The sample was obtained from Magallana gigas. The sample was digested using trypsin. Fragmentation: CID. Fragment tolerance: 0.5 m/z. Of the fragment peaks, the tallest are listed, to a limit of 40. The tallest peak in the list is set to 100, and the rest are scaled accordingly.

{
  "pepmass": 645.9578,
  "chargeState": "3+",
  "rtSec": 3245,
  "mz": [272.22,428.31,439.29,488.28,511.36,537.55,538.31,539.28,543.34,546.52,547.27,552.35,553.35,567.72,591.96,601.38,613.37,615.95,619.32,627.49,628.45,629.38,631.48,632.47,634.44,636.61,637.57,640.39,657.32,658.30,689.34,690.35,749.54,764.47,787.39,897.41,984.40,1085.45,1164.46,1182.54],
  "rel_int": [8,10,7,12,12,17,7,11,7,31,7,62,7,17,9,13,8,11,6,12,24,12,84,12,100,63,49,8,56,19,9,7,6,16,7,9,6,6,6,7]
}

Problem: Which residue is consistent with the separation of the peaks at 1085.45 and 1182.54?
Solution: The difference is 97.09, which corresponds to proline (P), residue mass 97.05.

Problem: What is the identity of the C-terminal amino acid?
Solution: Lysine, symbol K.

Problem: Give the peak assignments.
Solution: 439.29 is y3 +YEK, 897.41 is y7, 984.40 is y8 +S, 1085.45 is y9 +T, 1182.54 is y10 +P, 591.96 is y10^2+, 272.22 is b4^2+, 657.32 is b5 +N, 749.54 is b13^2+, 764.47 is y6-H2O, 1164.46 is y10-H2O, 631.48 is y11-H2O^2+, 511.36 is b9-H2O^2+, 658.30 is b5 13C

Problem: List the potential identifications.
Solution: HYIENPPTSDDEVYEK
P(correct): 0.99

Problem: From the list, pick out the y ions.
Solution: y3, y7, y8, y9 and y10.

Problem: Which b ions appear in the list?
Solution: b4, b5 and b13.

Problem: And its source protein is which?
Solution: Uncharacterized protein (CGI_10024002, K1RGB3), residues 51 to 66; it is shared, with other genes numbering 2.

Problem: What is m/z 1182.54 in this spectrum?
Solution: m/z 1182.54 is due to y10, that is, the last 10 residues (PTSDDEVYEK), charge 1+.